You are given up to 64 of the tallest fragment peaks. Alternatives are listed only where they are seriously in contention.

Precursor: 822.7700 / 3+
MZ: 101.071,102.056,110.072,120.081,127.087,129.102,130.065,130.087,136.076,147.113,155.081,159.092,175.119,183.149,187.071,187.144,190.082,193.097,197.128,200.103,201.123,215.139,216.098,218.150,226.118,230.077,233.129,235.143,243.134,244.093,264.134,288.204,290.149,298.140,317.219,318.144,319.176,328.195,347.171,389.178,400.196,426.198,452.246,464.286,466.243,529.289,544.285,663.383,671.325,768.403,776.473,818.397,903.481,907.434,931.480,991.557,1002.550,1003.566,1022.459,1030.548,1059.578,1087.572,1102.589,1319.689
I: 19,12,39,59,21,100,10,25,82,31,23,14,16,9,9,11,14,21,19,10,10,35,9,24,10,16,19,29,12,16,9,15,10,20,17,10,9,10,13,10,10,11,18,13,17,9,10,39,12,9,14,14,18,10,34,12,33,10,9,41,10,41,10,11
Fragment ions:
* 147.113 = y1
* 218.150 = y2
* 317.219 = y3
* 464.286 = y4
* 663.383 = y7
* 776.473 = y8
* 991.557 = y10
* 1102.589 = y20 2+
* 400.196 = b3
* 671.325 = b5
* 818.397 = b6
* 931.480 = b7
* 466.243 = b7 2+
* 1030.548 = b8
* 1087.572 = b9
* 544.285 = b9 2+
* 129.102 = y1-H2O
* 130.087 = y1-NH3
* 201.123 = y2-NH3
* 235.143 = a2
* 903.481 = a7
* 1002.550 = a8
* 1059.578 = a9
* 127.087 = GP-CO internal
* 155.081 = GP internal
* 187.144 = TI-CO internal
* 197.128 = TI-H2O internal
* 200.103 = GAA internal
* 215.139 = TI internal
* 216.098 = NT internal
* 290.149 = AAF internal
* 318.144 = GPY internal
* 347.171 = GAAF internal
* 101.071 = imm Q
* 110.072 = imm H
* 120.081 = imm F
* 136.076 = imm Y
Match: YVHDRFLVGPYQNTIGAAFVAK (0.99)
Mods: none; Formula: C116H172N30O30; Theoretical neutral mass: 2465.2856 Da; Error: +1.1 ppm; Intensity explained: 73%; Backbone bonds with an ion: 14 of 21; Protein: Ras-related protein Rab-24 (RAB24, Q969Q5); Residues: 27-48; Organism: Homo sapiens

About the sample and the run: Biological source: Homo sapiens. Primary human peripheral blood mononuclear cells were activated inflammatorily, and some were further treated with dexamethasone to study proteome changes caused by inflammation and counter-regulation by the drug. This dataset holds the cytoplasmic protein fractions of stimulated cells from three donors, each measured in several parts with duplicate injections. Cytoplasmic protein fraction of PBMCs, tryptic digestion, shotgun LC-MS/MS on a Q Exactive. Sample conditions: material: peripheral blood mononuclear cells; treatment: inflammatory stimulation; extract: cytoplasmic protein fraction; method: Q Exactive, shotgun LC-MS/MS. Proteins were proteolysed with trypsin. Fragmentation: HCD.